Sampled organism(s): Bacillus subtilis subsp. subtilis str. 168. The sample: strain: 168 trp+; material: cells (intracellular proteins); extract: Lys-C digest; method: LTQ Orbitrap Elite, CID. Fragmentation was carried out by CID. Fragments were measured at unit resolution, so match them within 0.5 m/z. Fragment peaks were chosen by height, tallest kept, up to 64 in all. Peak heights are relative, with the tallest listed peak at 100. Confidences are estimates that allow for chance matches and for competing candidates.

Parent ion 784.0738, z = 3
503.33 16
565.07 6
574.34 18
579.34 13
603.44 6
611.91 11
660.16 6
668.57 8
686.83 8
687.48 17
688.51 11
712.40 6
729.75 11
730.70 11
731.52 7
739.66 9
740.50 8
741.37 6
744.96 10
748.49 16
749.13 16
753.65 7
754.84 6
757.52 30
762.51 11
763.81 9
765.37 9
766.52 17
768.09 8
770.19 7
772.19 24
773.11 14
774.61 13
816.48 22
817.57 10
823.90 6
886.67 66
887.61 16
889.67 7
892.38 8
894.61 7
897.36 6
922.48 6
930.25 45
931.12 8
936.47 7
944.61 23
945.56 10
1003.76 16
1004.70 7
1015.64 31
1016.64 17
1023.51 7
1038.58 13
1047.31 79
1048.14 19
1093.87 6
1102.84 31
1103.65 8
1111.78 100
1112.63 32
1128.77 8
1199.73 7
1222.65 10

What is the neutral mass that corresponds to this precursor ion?
Neutral mass: 2349.200 Da; formula: (m/z − 1.00728) × 3.

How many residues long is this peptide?
Its length is 21 residues.

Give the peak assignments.
y4 503.33; y5 +A 574.34; y6 +L 687.48; y7 +E 816.48; y8 +Q 944.61; y9 +A 1015.64; y10 +I 1128.77; y10(2+) 565.07; y11 +A 1199.73; y16(2+) 886.67; y17(2+) +S 930.25; y18(2+) +F 1003.76; y19(2+) +S 1047.31; y20(2+) +E 1111.78; b5 579.34; b8 +PSE 892.38; b9 +M 1023.51; b11 +QA 1222.65; b11(2+) 611.91; b12(2+) +I 668.57; b14(2+) +AQ 768.09; b20(2+) 1102.84; y7 13C 817.57; y8 13C 945.56; y9 13C 1016.64

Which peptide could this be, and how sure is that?
KESFSPSEMQAIAQELASLRK
Confidence in the match: 0.99

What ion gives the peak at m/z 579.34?
m/z 579.34, ion b5, the first 5 residues (KESFS), charge 1+.

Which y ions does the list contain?
y4, y5, y6, y7, y8, y9, y10, y11, y16, y17, y18, y19 and y20.

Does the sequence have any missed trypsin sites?
The chain stayed uncut after K1 and R20, which makes 2.